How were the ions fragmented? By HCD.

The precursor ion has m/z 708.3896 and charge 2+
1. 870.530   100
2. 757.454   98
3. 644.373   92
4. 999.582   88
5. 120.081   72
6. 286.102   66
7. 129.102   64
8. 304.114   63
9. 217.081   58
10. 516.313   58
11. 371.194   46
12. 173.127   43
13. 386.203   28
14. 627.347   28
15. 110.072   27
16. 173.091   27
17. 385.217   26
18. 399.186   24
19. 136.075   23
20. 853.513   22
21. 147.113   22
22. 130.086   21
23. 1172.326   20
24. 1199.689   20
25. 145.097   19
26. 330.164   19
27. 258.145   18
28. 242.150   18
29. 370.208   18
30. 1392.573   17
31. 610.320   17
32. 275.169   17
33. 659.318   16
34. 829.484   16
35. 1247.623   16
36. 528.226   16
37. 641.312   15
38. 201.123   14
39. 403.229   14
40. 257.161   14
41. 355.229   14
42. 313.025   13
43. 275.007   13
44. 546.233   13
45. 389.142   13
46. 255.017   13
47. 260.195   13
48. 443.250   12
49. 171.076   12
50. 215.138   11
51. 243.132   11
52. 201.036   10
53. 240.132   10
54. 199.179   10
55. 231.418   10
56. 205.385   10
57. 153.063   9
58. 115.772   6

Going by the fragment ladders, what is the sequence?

Taking the precursor at m/z 708.3896 with its charge of 2+, we get a neutral mass of 1414.765 Da.

The y-ion series, read from the C-terminus, with a start of 19.018 (water plus a proton):
y1 147.113: +128.095 = K
y2 275.169: +128.056 = Q
y3 403.229: +128.060 = Q
y4 516.313: +113.084 = L/I
y5 644.373: +128.060 = Q
y6 757.454: +113.081 = L/I
y7 870.530: +113.076 = L/I
y8 999.582: +129.052 = E
y10 1199.689: +200.107 = maybe L/I + S, or T + V; order not shown
Going from the last y ion to the whole peptide (MH+): 216.08 = maybe D + T, or E + S; order not shown

Series: b; read from: N-terminus; start: a proton (1.007):
b2 217.081: +216.074 = maybe D + T, or E + S; order not shown
b3 304.114: +87.033 = S
b5 546.233: +242.119 = maybe E + L/I, or K + N, or N + Q; order not shown
b6 659.318: +113.085 = L/I

Given the precursor mass, the b ion at 304.114 and the y ion at 999.582 break bonds that are 113.08 apart: L/I

These steps get as far as [216.074]SLELLQLQQK, leaving the gaps open. L is written for L/I.

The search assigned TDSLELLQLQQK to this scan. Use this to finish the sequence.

216.074 Da is TD, whose residues add up to 216.075.
Peptide mass: 1414.767 Da (calculated).

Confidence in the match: near certain
Fragment annotation: y1-H2O 129.10 | y1-NH3 130.09 | y1 147.11 | int. SL-CO 173.13 | int. SL 201.12 | int. LE-CO 215.14 | b2 217.08 | int. LQ 242.15 | int. LE 243.13 | y2-H2O 257.16 | y2-NH3 258.15 | y2 275.17 | b3-H2O 286.10 | b3 304.11 | int. SLE 330.16 | int. QLQ 370.21 | y3-H2O 385.22 | y3-NH3 386.20 | b4-H2O 399.19 | y3 403.23 | int. SLEL 443.25 | y4 516.31 | b5-H2O 528.23 | b5 546.23 | y5-NH3 627.35 | b6-H2O 641.31 | y5 644.37 | b6 659.32 | y6 757.45 | y7-NH3 853.51 | y7 870.53 | y8 999.58 | y10 1199.69